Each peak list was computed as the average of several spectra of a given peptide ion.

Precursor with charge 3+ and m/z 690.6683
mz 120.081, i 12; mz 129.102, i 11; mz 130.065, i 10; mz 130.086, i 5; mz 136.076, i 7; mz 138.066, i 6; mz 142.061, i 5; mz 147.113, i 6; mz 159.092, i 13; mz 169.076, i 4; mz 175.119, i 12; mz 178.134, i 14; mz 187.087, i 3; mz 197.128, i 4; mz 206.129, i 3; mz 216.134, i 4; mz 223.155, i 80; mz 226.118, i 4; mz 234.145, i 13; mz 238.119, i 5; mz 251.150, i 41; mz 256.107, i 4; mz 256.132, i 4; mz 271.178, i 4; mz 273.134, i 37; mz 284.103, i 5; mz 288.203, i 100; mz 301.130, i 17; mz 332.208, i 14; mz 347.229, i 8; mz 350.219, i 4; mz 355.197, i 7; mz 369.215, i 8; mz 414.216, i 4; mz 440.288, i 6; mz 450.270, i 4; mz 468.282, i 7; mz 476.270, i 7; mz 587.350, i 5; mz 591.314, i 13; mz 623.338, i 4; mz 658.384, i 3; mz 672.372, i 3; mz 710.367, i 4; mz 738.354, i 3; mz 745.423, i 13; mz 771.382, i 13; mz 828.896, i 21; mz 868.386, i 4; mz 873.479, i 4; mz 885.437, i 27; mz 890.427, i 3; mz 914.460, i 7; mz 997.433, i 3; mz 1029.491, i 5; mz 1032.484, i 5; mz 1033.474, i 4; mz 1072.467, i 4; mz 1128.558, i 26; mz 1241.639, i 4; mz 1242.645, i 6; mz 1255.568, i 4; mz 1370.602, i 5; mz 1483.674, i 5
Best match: NWIDKEEYPQSAAIDLR, carrying a sodium ion in place of a proton (+21.982 Da) at an undetermined site
Certainty: 0.99
Interpreted peaks: 175.119 [y1]; 288.203 [y2]; 587.350 [y5]; 658.384 [y6]; 745.423 [y7]; 873.479 [y8]; 771.382 [y13++]; 828.896 [y14++]; 885.437 [y15++]; 301.130 [b2]; 414.216 [b3]; 271.178 [y2-NH3]; 284.103 [b2-NH3]; 273.134 [a2]; 226.118 [int. PQ]; 136.076 [immonium Y]; 159.092 [immonium W]

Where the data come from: The sample was prepared from Escherichia coli. The peptide ions were fragmented by HCD.